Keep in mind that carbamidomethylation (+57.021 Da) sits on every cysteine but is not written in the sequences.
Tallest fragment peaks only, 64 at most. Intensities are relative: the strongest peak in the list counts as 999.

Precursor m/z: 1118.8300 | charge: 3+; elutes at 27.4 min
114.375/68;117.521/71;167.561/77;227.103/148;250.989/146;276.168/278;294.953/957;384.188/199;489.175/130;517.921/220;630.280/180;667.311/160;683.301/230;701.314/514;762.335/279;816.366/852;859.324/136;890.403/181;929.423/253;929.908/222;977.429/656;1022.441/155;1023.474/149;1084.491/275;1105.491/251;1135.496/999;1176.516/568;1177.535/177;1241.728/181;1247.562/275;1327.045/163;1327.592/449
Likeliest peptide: AQETEAAPSQAPADEPEPESAAAQSQENQDTR via the M+1 peak, probable, 90%
Mods: none; Monoisotopic mass: 3352.4563 Da; Matched intensity: 64%; Bonds covered: 12 of 31; From protein: Melanoma-associated antigen D2 (MAGED2, Q9UNF1); Residues: 138-169; Residues whose order the peaks leave open: A1-A6, P8-A11, P12-E15, P16-E17, P18-A21, E27-D30, T31-R32
Marked peaks:
276.168: y2
762.335: y6
890.403: y7
977.429: y8
1105.491: y9
1176.516: y10
1247.562: y11
816.366: y15(2+)
929.423: y17(2+)
1135.496: y21(2+)
630.280: b6
701.314: b7
1084.491: b11
683.301: b7-18
227.103: int. EP
384.188: int. APSQ

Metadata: Material from Homo sapiens was analysed. The proteins had been digested by trypsin. The fragmentation method was HCD.